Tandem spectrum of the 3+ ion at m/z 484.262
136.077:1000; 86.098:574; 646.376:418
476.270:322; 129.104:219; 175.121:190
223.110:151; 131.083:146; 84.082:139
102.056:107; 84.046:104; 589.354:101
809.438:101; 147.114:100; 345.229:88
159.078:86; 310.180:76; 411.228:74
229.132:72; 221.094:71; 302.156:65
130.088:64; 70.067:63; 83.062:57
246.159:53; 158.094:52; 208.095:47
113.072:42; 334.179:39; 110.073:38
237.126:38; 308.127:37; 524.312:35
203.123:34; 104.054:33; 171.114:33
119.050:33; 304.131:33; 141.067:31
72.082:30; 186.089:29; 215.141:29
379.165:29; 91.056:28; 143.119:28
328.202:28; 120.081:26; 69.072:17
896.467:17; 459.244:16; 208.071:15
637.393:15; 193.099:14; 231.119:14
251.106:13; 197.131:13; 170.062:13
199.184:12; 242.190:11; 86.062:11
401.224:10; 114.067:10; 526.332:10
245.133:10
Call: [Acetyl]-EIAKASYGIMVAR (firm)
Chemical formula: C64H107N17O19S
Monoisotopic mass: 1449.7650 Da
Matched intensity: 79%
Cleavages seen: 8 of 12
Order taken from the database: E1-A5
Fragment matches: y1 +R 175.121; y2 +A 246.159; y3 +V 345.229; y4 +M 476.270; y5 +I 589.354; y6 +G 646.376; y7 +Y 809.438; y8 +S 896.467; y1-NH3 158.094; y2-NH3 229.132; y3-NH3 328.202; y4-NH3 459.244; internal AS-CO 131.083; internal AS-H2O 141.067; internal GI-CO 143.119; internal AS 159.078; internal GI 171.114; internal YG-CO 193.099; internal MV-CO 203.123; internal YG 221.094; internal SY-CO 223.110; internal MV 231.119; internal IM 245.133; internal SY 251.106; internal GIM 302.156; internal SYG 308.127; internal YGI 334.179; internal ASYG 379.165; internal GIMV 401.224; imm(V) 72.082; imm(E-H2O) 84.046; imm(K-NH3) 84.082; imm(L/I) 86.098; imm(E) 102.056; imm(M) 104.054; imm(Y) 136.077

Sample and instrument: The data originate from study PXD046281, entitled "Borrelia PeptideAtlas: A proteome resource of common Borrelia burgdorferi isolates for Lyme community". Species sampled: Borreliella burgdorferi. Conditions of this sample: strain: B31; time: stationary phase; method: Q Exactive.